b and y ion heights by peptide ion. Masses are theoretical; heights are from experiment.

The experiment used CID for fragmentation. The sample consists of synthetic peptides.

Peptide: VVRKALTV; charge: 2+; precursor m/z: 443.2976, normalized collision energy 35
199.144[5.0%] = b_2
219.134[22.0%] = y_2
332.218[2.0%] = y_3
334.234[10.0%] = b_6++
344.229[3.0%] = y_6++
355.245[4.0%] = b_3
384.758[47.0%] = b_7++
393.763[100.0%] = y_7++
403.255[2.0%] = y_4
483.340[5.0%] = b_4
531.350[3.0%] = y_5
554.377[12.0%] = b_5
667.461[51.0%] = b_6
687.451[7.0%] = y_6
768.509[3.0%] = b_7
786.520[4.0%] = y_7

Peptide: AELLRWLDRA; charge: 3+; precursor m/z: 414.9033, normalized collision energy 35
201.087[10.0%] = b_2
314.171[2.0%] = b_3
361.183[2.0%] = y_3
385.221[1.0%] = b_6++
408.727[2.0%] = y_6++
427.255[1.0%] = b_4
441.763[1.0%] = b_7++
465.269[11.0%] = y_7++
521.811[100.0%] = y_8++
577.327[3.0%] = b_9++
586.333[7.0%] = y_9++

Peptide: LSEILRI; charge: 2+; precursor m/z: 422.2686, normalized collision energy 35
132.102[5.0%] = y_1
201.123[43.0%] = b_2
288.203[12.0%] = y_2
322.211[4.0%] = y_5++
330.166[19.0%] = b_3
356.721[31.0%] = b_6++
365.727[2.0%] = y_6++
401.287[25.0%] = y_3
443.250[12.0%] = b_4
514.371[32.0%] = y_4
556.334[6.0%] = b_5
643.414[100.0%] = y_5
712.435[22.0%] = b_6

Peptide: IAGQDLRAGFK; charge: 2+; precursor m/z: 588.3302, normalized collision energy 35
185.128[7.0%] = b_2
242.150[2.0%] = b_3
294.181[5.0%] = y_2
346.216[3.0%] = y_6++
351.203[4.0%] = y_3
370.208[3.0%] = b_4
403.730[2.0%] = y_7++
422.240[13.0%] = y_4
467.759[6.0%] = y_8++
485.235[15.0%] = b_5
496.270[100.0%] = y_9++
515.277[3.0%] = b_10++
531.788[72.0%] = y_10++
578.341[27.0%] = y_5
691.425[35.0%] = y_6
754.421[9.0%] = b_7
806.452[22.0%] = y_7
825.458[6.0%] = b_8
882.479[9.0%] = b_9
934.510[6.0%] = y_8
991.532[26.0%] = y_9
1029.548[18.0%] = b_10
1062.569[7.0%] = y_10

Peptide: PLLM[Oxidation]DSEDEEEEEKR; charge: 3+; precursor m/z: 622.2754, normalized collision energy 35
211.144[10.0%] = b_2
303.214[14.0%] = y_2
324.228[3.0%] = b_3
345.674[1.0%] = y_5++
410.196[3.0%] = y_6++
432.257[5.0%] = y_3
471.264[5.0%] = b_4
474.717[9.0%] = y_7++
532.231[7.0%] = y_8++
561.299[9.0%] = y_4
586.291[11.0%] = b_5
596.752[2.0%] = y_9++
640.268[13.0%] = y_10++
673.323[2.0%] = b_6
690.342[9.0%] = y_5
697.781[17.0%] = y_11++
771.299[30.0%] = y_12++
802.365[5.0%] = b_7
819.384[13.0%] = y_6
827.841[100.0%] = y_13++
884.383[22.0%] = y_14++
917.392[11.0%] = b_8
948.427[3.0%] = y_7
1046.435[7.0%] = b_9
1063.454[2.0%] = y_8
1175.477[3.0%] = b_10
1279.528[1.0%] = y_10
1304.520[2.0%] = b_11
1394.555[1.0%] = y_11